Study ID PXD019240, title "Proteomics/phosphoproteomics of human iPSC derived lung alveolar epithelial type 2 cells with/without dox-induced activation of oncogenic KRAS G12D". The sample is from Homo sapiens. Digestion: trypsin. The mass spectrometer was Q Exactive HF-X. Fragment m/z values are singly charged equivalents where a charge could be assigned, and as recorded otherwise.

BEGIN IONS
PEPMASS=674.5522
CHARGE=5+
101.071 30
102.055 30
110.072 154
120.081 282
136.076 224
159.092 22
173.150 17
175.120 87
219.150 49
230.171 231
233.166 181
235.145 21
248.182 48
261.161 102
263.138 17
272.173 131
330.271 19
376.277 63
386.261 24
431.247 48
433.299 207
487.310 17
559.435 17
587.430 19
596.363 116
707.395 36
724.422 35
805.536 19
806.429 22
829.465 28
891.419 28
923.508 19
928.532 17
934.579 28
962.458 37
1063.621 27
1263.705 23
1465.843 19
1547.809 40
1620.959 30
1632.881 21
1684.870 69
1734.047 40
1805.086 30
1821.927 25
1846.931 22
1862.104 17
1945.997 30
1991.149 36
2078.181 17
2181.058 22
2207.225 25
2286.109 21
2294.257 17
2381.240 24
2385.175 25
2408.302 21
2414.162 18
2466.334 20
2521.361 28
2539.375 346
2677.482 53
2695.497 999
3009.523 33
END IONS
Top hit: IFVGGIK[+229.1629]EDTEEHHLRDYFEQYGK[+229.1629]
Chance of being right: 90%
Other possibilities: none found
Calculated mass: 3367.7243 Da; Precursor mass error: +0.1 ppm; Bonds covered: 10 of 23
Annotated peaks: Q immonium = 101.071, E immonium = 102.055, H immonium = 110.072, F immonium = 120.081, Y immonium = 136.076, whole tag = 230.171, a2 = 233.166, b2 = 261.161, y1 = 376.277, y2 = 433.299, y3 = 596.363, y4-NH3 = 707.395, y4 = 724.422, b12 = 1547.809, b13 = 1684.870, b14 = 1821.927, y15 = 2181.058, y21 = 3009.523